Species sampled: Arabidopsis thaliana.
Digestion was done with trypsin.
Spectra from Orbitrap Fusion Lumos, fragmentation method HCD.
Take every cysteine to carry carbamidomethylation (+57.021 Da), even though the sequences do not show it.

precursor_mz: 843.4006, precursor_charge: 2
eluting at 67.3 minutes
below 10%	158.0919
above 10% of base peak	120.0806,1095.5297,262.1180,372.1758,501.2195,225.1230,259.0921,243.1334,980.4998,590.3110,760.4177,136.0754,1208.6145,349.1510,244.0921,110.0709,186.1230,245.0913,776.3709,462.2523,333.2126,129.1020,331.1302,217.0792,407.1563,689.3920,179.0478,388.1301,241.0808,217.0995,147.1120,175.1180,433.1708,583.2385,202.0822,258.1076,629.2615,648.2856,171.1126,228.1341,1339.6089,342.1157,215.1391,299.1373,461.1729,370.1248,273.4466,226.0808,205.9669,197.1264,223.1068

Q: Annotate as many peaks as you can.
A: y1 +K (147.1120), y3 +SV (333.2126), y4 +E (462.2523), y5 +Q (590.3110), y6 +V (689.3920), y7 +A (760.4177), y9 +GY (980.4998), y10 +D (1095.5297), y11 +I (1208.6145), b2 +FN (262.1180), b3 +S (349.1510), y1-18 (129.1020), b2-17 (245.0913), b4-17 (461.1729), internal-AV (171.1126), internal-NS (202.0822), internal-EI-28 (215.1391), internal-SE (217.0792), internal-EI-18 (225.1230), internal-VQ (228.1341), internal-EI (243.1334), internal-QE (258.1076), internal-DGYA (407.1563), F immonium (120.0806), Y immonium (136.0754)

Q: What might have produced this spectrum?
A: FNSEIDGYAVQESVK
Confidence: high

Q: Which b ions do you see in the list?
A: b2 and b3.

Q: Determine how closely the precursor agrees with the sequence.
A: Calculated m/z 843.4045 implies an error of -4.6 ppm.

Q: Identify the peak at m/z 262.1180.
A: m/z 262.1180 is identified as b2, representing the first 2 residues (FN), charge 1+.

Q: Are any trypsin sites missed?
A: The peptide contains none.